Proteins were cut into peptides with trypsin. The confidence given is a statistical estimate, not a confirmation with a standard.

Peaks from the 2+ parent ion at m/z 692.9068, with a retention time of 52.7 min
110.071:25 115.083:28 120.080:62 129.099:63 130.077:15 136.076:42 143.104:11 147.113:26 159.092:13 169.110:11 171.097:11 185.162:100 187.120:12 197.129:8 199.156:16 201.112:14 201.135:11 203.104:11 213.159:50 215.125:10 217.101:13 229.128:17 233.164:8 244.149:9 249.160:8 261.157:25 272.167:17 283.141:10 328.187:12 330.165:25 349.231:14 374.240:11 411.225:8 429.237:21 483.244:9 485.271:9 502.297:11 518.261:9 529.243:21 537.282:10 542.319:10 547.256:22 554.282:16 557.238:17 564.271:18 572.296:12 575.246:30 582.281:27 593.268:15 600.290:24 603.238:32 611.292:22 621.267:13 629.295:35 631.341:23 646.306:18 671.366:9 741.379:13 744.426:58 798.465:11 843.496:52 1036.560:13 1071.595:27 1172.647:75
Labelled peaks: 147.11 -> y1 +K, 261.16 -> y2 +N, 374.24 -> y3 +I, 502.30 -> y4 +Q, 631.34 -> y5 +E, 744.43 -> y6 +L, 843.50 -> y7 +V, 1071.60 -> y9 +DL, 1172.65 -> y10 +T, 213.16 -> b2 +VL, 429.24 -> b4 +TD, 542.32 -> b5 +L, 485.27 -> y4-NH3, 411.23 -> b4-H2O, 185.16 -> a2, 328.19 -> int(DLV), 330.17 -> int(LTD)
Proposed peptide: VLTDLVLEQINK
ID confidence: 99%
PTMs: none | Precursor mass error: +1.2 ppm | Share of listed intensity explained: 39% | Bonds covered: 10 of 11 | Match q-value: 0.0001 | Order taken from the database: V1-L2